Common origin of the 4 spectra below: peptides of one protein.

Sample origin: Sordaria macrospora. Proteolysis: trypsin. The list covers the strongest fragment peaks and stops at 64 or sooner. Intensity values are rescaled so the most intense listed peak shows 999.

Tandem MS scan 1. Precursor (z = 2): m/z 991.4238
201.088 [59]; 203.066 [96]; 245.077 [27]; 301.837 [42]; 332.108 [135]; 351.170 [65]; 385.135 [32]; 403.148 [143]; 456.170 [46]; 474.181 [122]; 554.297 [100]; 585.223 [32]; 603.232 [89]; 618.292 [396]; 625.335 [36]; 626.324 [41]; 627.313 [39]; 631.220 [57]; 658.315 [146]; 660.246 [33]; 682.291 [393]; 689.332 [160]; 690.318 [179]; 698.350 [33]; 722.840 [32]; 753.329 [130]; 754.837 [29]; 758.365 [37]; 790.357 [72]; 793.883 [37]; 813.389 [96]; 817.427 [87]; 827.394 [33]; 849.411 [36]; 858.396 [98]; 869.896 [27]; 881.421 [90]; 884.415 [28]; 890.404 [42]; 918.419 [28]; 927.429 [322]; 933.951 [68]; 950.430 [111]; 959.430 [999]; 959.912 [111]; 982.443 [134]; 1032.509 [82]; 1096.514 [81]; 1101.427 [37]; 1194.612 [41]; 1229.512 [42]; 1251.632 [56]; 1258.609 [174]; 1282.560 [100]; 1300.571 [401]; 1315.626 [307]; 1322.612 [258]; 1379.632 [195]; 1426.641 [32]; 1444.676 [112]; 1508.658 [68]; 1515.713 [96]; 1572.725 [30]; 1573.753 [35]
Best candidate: SDEAAEGPESQKAPSM[+15.9949]GM[+15.9949]K, near certain
Annotation: 959.430 prec-CH4SO^2 | 1300.571 b13 | 618.292 y6-CH4SO | 682.291 y6 | 1315.626 y13-CH4SO | 1322.612 y12 | 1379.632 y13 | 690.318 y13^2 | 1258.609 y12-CH4SO | 689.332 y7-CH4SO | 658.315 y13-CH4SO^2 | 403.148 b4 | 332.108 b3 | 753.329 y7 | 474.181 b5 | 1444.676 y14-CH4SO | 1282.560 b13-H2O | 858.396 y17-CH4SO^2 | 1515.713 y15-CH4SO | 203.066 b2 | 881.421 y8 | 603.232 b6 | 817.427 y8-CH4SO | 1032.509 y10-CH4SO | 1096.514 y10 | 790.357 y15^2 | 1508.658 y14 | 351.170 y3 | 456.170 b5-H2O | 890.404 y17^2 | 1229.512 b12 | 1101.427 b11 | 660.246 b7 | 722.840 y14-CH4SO^2 | 585.223 b6-H2O | 385.135 b4-H2O | 754.837 y14^2

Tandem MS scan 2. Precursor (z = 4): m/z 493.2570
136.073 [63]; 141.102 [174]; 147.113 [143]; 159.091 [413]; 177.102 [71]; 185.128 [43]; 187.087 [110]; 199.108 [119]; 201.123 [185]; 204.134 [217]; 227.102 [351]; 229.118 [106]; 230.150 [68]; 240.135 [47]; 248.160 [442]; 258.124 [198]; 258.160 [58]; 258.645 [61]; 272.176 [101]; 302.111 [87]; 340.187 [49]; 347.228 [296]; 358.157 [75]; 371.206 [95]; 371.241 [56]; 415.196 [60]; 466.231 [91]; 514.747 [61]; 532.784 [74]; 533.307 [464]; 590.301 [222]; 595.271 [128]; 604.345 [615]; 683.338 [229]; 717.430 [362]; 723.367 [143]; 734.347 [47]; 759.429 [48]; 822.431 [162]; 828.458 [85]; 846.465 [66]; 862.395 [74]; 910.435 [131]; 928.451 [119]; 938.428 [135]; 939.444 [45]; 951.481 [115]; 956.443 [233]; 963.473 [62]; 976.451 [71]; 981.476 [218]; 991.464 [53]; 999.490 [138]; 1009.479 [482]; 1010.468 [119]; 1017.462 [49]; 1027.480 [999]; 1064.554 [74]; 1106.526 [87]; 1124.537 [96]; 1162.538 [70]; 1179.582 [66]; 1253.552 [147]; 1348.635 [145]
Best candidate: EKEHVEGFAPELAWVTK, near certain
Annotation: 1027.480 b9 | 604.345 y5 | 1009.479 b9-H2O | 533.307 y4 | 248.160 y2 | 159.091 Imm-W | 717.430 y6 | 227.102 internal PE | 347.228 y3 | 956.443 b8 | 258.124 internal AW | 201.123 internal VT | 147.113 y1 | 999.490 a9 | 938.428 b8-H2O | 199.108 internal PE-CO | 928.451 a8 | 229.118 internal VE | 1124.537 b10 | 371.206 internal LAW | 1106.526 b10-H2O | 828.458 y7-H2O | 230.150 a2 | 846.465 y7 | 258.645 y4-NH3^2 | 340.187 internal PEL | 240.135 b2-H2O | 734.347 b6-H2O | 185.128 internal LA

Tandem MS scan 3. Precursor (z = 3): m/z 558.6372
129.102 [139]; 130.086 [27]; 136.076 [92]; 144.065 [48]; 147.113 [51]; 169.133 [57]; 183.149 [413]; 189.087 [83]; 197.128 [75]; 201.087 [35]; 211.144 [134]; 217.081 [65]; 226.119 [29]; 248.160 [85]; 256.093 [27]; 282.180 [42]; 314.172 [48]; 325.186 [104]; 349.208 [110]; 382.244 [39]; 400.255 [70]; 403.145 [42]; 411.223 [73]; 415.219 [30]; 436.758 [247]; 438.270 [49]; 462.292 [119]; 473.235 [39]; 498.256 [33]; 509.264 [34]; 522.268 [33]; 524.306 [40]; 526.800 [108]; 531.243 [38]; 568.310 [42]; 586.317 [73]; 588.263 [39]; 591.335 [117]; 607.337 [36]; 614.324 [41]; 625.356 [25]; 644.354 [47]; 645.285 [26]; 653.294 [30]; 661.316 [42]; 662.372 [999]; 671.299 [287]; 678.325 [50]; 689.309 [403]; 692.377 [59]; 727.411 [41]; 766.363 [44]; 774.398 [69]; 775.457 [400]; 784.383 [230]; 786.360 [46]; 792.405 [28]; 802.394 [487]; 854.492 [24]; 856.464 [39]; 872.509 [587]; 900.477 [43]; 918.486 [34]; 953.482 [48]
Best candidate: DTGEKGTIPIAELTTK, near certain
Annotation: 662.372 y6 | 872.509 y8 | 802.394 b8 | 183.149 internal IP-CO | 689.309 b7 | 775.457 y7 | 671.299 b7-H2O | 436.758 y8^2 | 784.383 b8-H2O | 129.102 y1-H2O | 211.144 internal IP | 462.292 y4 | 591.335 y5 | 349.208 y3 | 248.160 y2 | 189.087 a2 | 411.223 internal PIAE | 400.255 internal KGTI | 774.398 a8 | 217.081 b2 | 147.113 y1 | 314.172 internal IAE | 661.316 a7 | 282.180 internal PIA | 403.145 b4 | 524.306 internal PIAEL | 588.263 b6 | 531.243 b5 | 201.087 internal AE | 498.256 b10-NH3^2 | 415.219 internal AELT | 130.086 y1-NH3 | 256.093 b3-H2O | 625.356 internal PIAELT | 854.492 y8-H2O

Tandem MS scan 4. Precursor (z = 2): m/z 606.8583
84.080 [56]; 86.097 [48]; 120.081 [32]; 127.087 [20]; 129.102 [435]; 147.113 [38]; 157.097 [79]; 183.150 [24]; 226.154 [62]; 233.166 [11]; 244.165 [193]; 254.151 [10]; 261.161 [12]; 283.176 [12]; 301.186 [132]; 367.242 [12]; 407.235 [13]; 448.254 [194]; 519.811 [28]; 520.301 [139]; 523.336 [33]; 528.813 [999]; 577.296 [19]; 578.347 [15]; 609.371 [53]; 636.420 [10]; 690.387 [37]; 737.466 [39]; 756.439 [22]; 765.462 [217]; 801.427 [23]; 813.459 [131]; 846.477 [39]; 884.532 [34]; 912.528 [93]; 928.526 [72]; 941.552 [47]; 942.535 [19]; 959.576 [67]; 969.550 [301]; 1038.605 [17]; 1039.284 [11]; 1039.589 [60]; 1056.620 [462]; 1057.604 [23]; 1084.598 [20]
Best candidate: GVPLRIEFGPK, near certain
Annotation: 528.813 y9^2 | 1056.620 y9 | 129.102 a2 | 969.550 b9 | 765.462 b7 | 448.254 y4 | 244.165 y2 | 520.301 y9-NH3^2 | 301.186 y3 | 912.528 b8 | 157.097 b2 | 959.576 y8 | 226.154 a3 | 1039.589 y9-NH3 | 84.080 Imm-K-NH3 | 609.371 internal PLRIE | 86.097 Imm-L/I | 941.552 y8-H2O | 737.466 a7 | 846.477 y7 | 147.113 y1 | 690.387 y6 | 884.532 a8 | 523.336 b5 | 120.081 Imm-F | 519.811 y9-H2O^2 | 756.439 internal PLRIEF | 577.296 y5 | 942.535 y8-NH3 | 1038.605 y9-H2O | 578.347 y10^2 | 367.242 internal PLR | 283.176 y3-H2O | 636.420 b6 | 254.151 b3

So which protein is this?
Proline--tRNA ligase (SMACR_01158, A0A8S8ZFQ8).

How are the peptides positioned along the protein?
EKEHVEGFAPELAWVTK (124-140), GVPLRIEFGPK (383-393), DTGEKGTIPIAELTTK (406-421), SDEAAEGPESQKAPSMGMK (486-504).

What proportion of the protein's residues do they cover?
Sequence coverage: 63/542 residues, 12%.